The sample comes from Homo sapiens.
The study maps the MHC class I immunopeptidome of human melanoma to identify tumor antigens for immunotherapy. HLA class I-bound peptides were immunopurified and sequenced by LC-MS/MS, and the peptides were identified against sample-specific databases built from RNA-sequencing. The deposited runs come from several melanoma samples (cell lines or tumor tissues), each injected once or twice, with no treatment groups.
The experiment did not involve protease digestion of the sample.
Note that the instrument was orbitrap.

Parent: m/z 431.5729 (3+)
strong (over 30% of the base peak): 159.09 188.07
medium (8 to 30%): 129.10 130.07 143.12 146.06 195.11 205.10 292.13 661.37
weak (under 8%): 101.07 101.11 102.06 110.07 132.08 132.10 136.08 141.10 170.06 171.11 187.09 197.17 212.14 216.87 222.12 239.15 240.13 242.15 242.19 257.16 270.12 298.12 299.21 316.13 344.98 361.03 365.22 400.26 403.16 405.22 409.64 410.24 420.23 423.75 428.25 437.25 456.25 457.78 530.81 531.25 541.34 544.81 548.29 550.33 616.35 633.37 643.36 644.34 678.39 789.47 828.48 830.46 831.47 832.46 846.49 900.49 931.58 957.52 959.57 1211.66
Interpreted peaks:
ion	m/z
y1	205.10
y7^2	437.25
b2	257.16
b3	420.23
b4	548.29
b5	661.37
b6	789.47
b7	846.49
b7^2	423.75
b8	959.57
b9^2	544.81
y1-H2O	187.09
y2-H2O	316.13
b2-H2O	239.15
b2-NH3	240.13
b4-NH3	531.25
b5-H2O	643.36
b5-NH3	644.34
b7-H2O	828.48
a1	101.11
a8	931.58
int IKG	299.21
int YQI	405.22
int KGLE	428.25
imm Q	101.07
imm E	102.06
imm Y	136.08
imm W	159.09
Likeliest peptide: KQYQIKGLEW
ID confidence: 99%
PTMs: none; Calculated monoisotopic mass: 1291.6925 Da; Bond coverage: 8 of 9; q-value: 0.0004; Source protein: SWI/SNF-related matrix-associated actin-dependent regulator of chromatin subfamily A member 4 (SMARCA4, P51532); Precursor neutral mass: 1291.697 Da